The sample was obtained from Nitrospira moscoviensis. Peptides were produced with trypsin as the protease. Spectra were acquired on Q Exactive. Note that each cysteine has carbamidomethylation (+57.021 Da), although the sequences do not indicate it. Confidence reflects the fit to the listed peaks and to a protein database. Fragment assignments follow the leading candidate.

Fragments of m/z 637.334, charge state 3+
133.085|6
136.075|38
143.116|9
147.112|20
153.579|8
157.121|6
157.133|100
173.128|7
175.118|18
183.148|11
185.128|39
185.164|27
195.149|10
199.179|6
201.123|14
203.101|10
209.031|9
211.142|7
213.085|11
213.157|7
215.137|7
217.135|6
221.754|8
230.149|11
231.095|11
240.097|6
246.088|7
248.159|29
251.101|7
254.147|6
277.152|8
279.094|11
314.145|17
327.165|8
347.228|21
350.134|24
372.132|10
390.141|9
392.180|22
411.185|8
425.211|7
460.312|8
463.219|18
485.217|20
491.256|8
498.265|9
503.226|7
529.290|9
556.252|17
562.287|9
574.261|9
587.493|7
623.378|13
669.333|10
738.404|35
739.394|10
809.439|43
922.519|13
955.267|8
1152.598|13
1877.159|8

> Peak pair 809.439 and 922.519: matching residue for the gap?
The gap comes to 113.080. The residue that fits is leucine or isoleucine (L/I), residue mass 113.084.

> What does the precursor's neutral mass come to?
1908.980 Da, calculated as (m/z − 1.00728) × 3.

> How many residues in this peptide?
19 residues.

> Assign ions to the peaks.
- 147.112: y(1)+ +K
- 248.159: y(2)+ +T
- 347.228: y(3)+ +V
- 460.312: y(4)+ +L
- 623.378: y(5)+ +Y
- 738.404: y(6)+ +D
- 809.439: y(7)+ +A
- 922.519: y(8)+ +I
- 1152.598: y(10)+ +TE
- 185.128: b(2)+ +AL
- 574.261: b(7)+
- 230.149: y(2)-H2O+
- 254.147: b(3)-H2O+
- 425.211: b(6)-H2O+
- 556.252: b(7)-H2O+
- 669.333: b(8)-H2O+
- 157.133: a(2)+
- 173.128: LS-CO internal
- 185.164: LV-CO internal
- 201.123: LS internal
- 203.101: TE-CO internal
- 213.085: TE-H2O internal
- 213.157: LV internal
- 231.095: TE internal
- 246.088: GGM internal
- 251.101: DY-CO internal
- 277.152: YL internal
- 279.094: DY internal
- 350.134: ADY internal
- 392.180: DYL internal
- 463.219: IADY internal
- 136.075: immonium Y

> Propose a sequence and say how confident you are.
#1 ALSGGGMLATEIADYLVTK	very high, 99%

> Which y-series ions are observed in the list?
y1, y2, y3, y4, y5, y6, y7, y8 and y10.

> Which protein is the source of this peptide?
Argininosuccinate lyase (argH, A0A0K2G7A4), residues 371 to 389.

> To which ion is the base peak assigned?
m/z 157.133 is a(2)+: the first 2 residues (AL), charge 1+, minus CO.

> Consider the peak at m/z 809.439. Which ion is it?
What appears at m/z 809.439 is y(7)+, namely the last 7 residues (ADYLVTK), charge 1+.